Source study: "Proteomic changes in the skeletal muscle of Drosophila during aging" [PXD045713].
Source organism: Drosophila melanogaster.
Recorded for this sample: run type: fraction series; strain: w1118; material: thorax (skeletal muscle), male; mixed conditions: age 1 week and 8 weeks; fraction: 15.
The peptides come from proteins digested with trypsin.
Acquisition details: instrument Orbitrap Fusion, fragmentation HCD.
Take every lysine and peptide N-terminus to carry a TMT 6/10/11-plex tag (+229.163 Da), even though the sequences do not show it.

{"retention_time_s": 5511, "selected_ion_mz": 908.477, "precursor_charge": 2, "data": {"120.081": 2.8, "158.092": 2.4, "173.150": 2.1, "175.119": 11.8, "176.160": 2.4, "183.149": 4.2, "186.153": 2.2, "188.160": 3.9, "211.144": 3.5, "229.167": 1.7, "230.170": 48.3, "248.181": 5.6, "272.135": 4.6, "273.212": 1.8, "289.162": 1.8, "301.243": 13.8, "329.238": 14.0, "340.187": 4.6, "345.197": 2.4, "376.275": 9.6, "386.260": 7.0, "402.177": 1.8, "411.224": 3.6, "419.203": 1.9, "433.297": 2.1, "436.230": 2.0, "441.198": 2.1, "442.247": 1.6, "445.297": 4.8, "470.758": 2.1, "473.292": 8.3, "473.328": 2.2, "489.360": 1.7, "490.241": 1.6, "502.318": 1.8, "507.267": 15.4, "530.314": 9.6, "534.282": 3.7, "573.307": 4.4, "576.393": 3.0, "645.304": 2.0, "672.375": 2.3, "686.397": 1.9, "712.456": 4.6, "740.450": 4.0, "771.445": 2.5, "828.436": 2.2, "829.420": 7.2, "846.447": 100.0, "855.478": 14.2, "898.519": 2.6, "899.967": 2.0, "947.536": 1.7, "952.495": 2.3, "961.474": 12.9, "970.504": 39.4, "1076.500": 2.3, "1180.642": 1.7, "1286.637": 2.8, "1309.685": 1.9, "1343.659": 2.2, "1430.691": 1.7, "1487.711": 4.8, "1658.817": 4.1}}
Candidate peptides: {"VGSGPIDDPLEAFNR": "99%"}
PTMs: only the fixed ones
Chemical formula: C77[13C]4H127N20[15N]O26
Theoretical neutral mass: 1814.9366 Da
Bonds covered: 12 of 14
From protein: Something that sticks like glue, isoform A (snama, Q9XZ21)
Taxon: Drosophila melanogaster
Assigned peaks:
y7+: 846.447
whole tag: 230.170
b8+: 970.504
y4+: 507.267
b7+: 855.478
b1+: 329.238
a1+: 301.243
y8+: 961.474
y1+: 175.119
b4+: 530.314
b3+: 473.292
y7-NH3+: 829.420
b2+: 386.260
a3+: 445.297
y14+: 1487.711
internal PLE: 340.187
y2-NH3+: 272.135
a6+: 712.456
internal PI-CO: 183.149
b6+: 740.450
internal PLEA: 411.224
internal PI: 211.144
immonium F: 120.081
y11+: 1286.637
y1-NH3+: 158.092
b8-H2O+: 952.495
y9+: 1076.500
y7-H2O+: 828.436
y12+: 1343.659
internal PIDD: 441.198
y3+: 436.230
prec-NH3++: 899.967
y3-NH3+: 419.203
b11+: 1309.685
y2+: 289.162
a4+: 502.318
b10+: 1180.642
y13+: 1430.691
y4-NH3+: 490.241
Likely also present: DLDVVVSQVAEGK/2 at m/z 909.02, with y1+ 376.275, y2+ 433.297, b3+ 573.307, b4+ 672.375, b5+ 771.445, y7+ 947.536